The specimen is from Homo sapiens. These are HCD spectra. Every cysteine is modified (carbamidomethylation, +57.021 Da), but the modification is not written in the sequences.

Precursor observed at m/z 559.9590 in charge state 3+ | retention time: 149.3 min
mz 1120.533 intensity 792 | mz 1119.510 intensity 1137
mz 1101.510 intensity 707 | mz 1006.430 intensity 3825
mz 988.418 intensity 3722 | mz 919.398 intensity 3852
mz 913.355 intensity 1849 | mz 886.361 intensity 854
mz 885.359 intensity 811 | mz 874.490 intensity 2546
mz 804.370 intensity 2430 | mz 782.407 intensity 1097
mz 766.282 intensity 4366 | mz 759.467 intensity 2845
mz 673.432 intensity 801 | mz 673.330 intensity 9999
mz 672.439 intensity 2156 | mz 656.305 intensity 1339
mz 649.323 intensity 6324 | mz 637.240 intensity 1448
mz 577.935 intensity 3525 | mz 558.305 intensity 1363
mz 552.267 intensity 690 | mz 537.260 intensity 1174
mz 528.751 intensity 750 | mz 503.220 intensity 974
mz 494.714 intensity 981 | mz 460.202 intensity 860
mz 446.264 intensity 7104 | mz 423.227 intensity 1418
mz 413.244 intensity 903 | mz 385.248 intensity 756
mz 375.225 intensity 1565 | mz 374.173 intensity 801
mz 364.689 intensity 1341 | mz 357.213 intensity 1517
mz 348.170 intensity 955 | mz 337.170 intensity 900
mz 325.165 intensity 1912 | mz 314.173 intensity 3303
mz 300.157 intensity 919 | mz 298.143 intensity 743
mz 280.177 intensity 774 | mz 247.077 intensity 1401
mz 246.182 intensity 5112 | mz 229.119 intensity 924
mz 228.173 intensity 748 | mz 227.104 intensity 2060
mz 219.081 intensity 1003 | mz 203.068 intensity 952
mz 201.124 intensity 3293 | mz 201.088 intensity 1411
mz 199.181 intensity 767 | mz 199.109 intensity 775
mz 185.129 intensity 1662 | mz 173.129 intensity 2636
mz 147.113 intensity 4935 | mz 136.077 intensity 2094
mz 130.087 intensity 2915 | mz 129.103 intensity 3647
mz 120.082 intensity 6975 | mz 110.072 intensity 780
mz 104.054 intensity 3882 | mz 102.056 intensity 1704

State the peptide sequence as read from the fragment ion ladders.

Precursor: m/z 559.9590; charge: 3+; neutral mass: 1676.855 Da.

y series, C-terminal residue first, counted from water plus a proton (19.018):
y1 147.113: +128.095 = K
y2 246.182: +99.069 = V
y3 375.225: +129.043 = E
y4 446.264: +71.039 = A
y 759.467: +313.203 = a gap, left open
y 874.490: +115.023 = D
Last y ion to MH+: 803.37 = a gap, left open

From a start of one proton (1.007), the b ions read from the N-terminal end:
b 558.305: +557.298 = a gap, left open
b 673.330: +115.025 = D
b 804.370: +131.040 = M
b 919.398: +115.028 = D
b 1006.430: +87.032 = S
b 1119.510: +113.080 = L/I

Between the cleavages of b 1119.510 and y 446.264, by the precursor mass: 113.10 = L/I

Sequence with mass gaps: [557.298 Da]DMDSLLAEVK. Each L may be isoleucine.

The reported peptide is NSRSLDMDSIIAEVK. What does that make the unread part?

Gap 557.298 -> NSRSL (557.292)
The whole peptide comes to 1676.840 Da, against 1676.855 measured.

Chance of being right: 99%
Matched peaks: E immonium at 102.056, M immonium at 104.054, y1-H2O at 129.103, y1-NH3 at 130.087, y1 at 147.113, SL-CO internal at 173.129, IA internal at 185.129, AE internal at 201.088, SL internal at 201.124, DS internal at 203.068, DM-CO internal at 219.081, y2-H2O at 228.173, LD internal at 229.119, y2 at 246.182, DM internal at 247.077, y5++ at 280.177, AEV internal at 300.157, IAE internal at 314.173, b6++ at 337.170, y3-H2O at 357.213, y3 at 375.225, SIIA internal at 385.248, IAEV internal at 413.244, y4 at 446.264, b8++ at 460.202, b9-H2O++ at 494.714, y10-NH3++ at 552.267, b5 at 558.305, b6-NH3 at 656.305, b6 at 673.330, y7 at 759.467, y14++ at 782.407, b7 at 804.370, y8 at 874.490, b8 at 919.398, b9-H2O at 988.418, b9 at 1006.430, b10-H2O at 1101.510, b10 at 1119.510